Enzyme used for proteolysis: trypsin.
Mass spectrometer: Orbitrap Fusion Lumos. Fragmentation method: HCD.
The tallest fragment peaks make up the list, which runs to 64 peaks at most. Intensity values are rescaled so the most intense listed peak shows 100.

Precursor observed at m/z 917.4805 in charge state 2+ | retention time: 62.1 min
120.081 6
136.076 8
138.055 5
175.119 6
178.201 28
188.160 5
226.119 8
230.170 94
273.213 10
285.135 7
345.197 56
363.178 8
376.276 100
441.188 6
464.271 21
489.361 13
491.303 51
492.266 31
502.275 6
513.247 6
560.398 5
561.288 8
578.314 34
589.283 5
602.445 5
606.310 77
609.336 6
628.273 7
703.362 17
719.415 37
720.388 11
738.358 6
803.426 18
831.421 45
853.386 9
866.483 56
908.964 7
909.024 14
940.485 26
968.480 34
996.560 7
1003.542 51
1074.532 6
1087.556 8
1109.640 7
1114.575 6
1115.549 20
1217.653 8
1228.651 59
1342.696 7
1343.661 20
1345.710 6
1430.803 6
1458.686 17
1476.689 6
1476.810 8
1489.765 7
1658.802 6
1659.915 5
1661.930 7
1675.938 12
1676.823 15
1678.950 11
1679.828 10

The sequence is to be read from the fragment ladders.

Given a precursor m/z of 917.4805 and a charge of 2+, the neutral mass equals 1832.946 Da.

The y series goes from the C-terminus, and its starting value is water plus a proton (19.018):
y1 376.276: +357.258 = K(+229.16)
y2 491.303: +115.027 = D
y4 719.415: +228.112 = tentatively D + L/I, or E + V, or M + P, order unknown
y5 866.483: +147.068 = F
y6 1003.542: +137.059 = H
y 1342.696: +339.154 = an unresolved gap
y 1489.765: +147.069 = F
MH+ exceeds the last y ion by 344.19, corresponding to D with the terminal +229.16

Series: b; read from: N-terminus; start: a proton (1.007):
b1 345.197: +344.190 = D with the terminal +229.16
b2 492.266: +147.069 = F
b3 606.310: +114.044 = N
b4 703.362: +97.052 = P
b5 831.421: +128.059 = Q
b6 968.480: +137.059 = H
b7 1115.549: +147.069 = F
b9 1343.661: +228.112 = tentatively D + L/I, or E + V, or M + P, order unknown
b10 1458.686: +115.025 = D
Between the last b ion and the whole peptide (MH+ - H2O): 357.26 = K(+229.16)

The steps fix (tmt)-DFNPQHF{228.112}DK(tmt), where a mass stands for residues that they leave open.

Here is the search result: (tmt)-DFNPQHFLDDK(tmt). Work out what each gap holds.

228.112 = LD (calculated 228.111)
Peptide mass: 1832.946 Da (calculated).

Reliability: almost certain, 99%
Annotated peaks: 120.081 (imm. F) | 226.119 (int. PQ) | 230.170 (cleaved tag) | 285.135 (int. HF) | 345.197 (b(1)) | 363.178 (int. PQH) | 376.276 (y(1)) | 464.271 (a(2)) | 491.303 (y(2)) | 492.266 (b(2)) | 502.275 (y(6)(2+)) | 513.247 (int. HFLD) | 578.314 (a(3)) | 589.283 (b(3)-17) | 606.310 (b(3)) | 703.362 (b(4)) | 719.415 (y(4)) | 738.358 (int. PQHFLD) | 803.426 (a(5)) | 831.421 (b(5)) | 866.483 (y(5)) | 908.964 (prec-17(2+)) | 940.485 (a(6)) | 968.480 (b(6)) | 1003.542 (y(6)) | 1087.556 (a(7)) | 1114.575 (y(7)-17) | 1115.549 (b(7)) | 1342.696 (y(9)) | 1343.661 (b(9)) | 1458.686 (b(10)) | 1489.765 (y(10))